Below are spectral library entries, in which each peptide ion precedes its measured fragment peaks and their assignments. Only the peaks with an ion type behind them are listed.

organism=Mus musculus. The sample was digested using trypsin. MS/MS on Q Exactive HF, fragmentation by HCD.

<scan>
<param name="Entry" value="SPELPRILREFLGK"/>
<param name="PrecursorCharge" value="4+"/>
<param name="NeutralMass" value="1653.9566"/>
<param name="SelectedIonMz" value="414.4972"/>
<mz_array>102.055 120.081 129.102 130.086 147.113 157.097 185.092 186.123 187.107 204.134 317.218 340.185 392.739 392.989 410.254 410.589 446.279 447.951 490.966 523.316 605.877 606.366 614.879 671.419 726.937 727.433 735.944</mz_array>
<intensity_array>2 5 33 20 16 23 9 6 2 17 1 1 100 84 7 7 6 29 76 55 3 11 17 18 2 10 22</intensity_array>
<assignment>"imm(E)" "imm(F)" "y1-18" "y1-17" "y1" "a2" "b2" "y2-18" "y2-17" "y2" "y3" "internal-PEL" "y13^4" "y13^4 13C" "y10^3" "y10^3 13C" "y4-18" "y11^3" "y12^3" "y13^3" "y10-18^2" "y10-17^2" "y10^2" "y11^2" "y12-18^2" "y12-17^2" "y12^2"</assignment>
</scan>
Confidence: 99%

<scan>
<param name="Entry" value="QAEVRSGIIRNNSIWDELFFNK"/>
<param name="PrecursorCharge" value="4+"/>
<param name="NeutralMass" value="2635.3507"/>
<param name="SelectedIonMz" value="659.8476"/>
<mz_array>101.071 102.055 120.081 129.102 130.086 147.113 159.092 173.129 201.123 217.080 244.129 245.077 261.156 302.113 408.224 541.254 555.294 655.344 655.594 668.375 704.375 704.869 711.344 713.386 760.918 761.414 769.924 770.079 770.422 779.406 797.419 813.092 836.767 854.446 911.477 911.972 920.479 975.995 976.491 984.998 1032.544 1033.036 1098.529 1106.067</mz_array>
<intensity_array>10 9 49 22 8 14 32 100 37 6 5 4 18 4 13 4 17 33 39 10 5 30 3 7 4 24 7 3 8 3 8 4 5 4 6 16 4 13 20 5 6 10 10 3</intensity_array>
<assignment>"a1" "imm(E)" "imm(F)" "y1-18" "y1-17" "y1" "imm(W)" "internal-SI-28" "internal-SI" "internal-DE-28" "y2-17" "internal-DE" "y2" "internal-WD" "y3" "y8-17^2" "y4" "precursor-18^4" "precursor-17^4" "y5" "b13-18^2" "b13-17^2" "b7-17" "b13^2" "b14-18^2" "b14-17^2" "b14^2" "y19^3" "b14^2 13C" "y6-18" "y6" "y20^3" "y21^3" "b15-17^2" "b16-18^2" "b16-17^2" "b16^2" "b17-18^2" "b17-17^2" "b17^2" "b18-18^2" "b18-17^2" "y8" "b19-18^2"</assignment>
</scan>
Confidence: 99%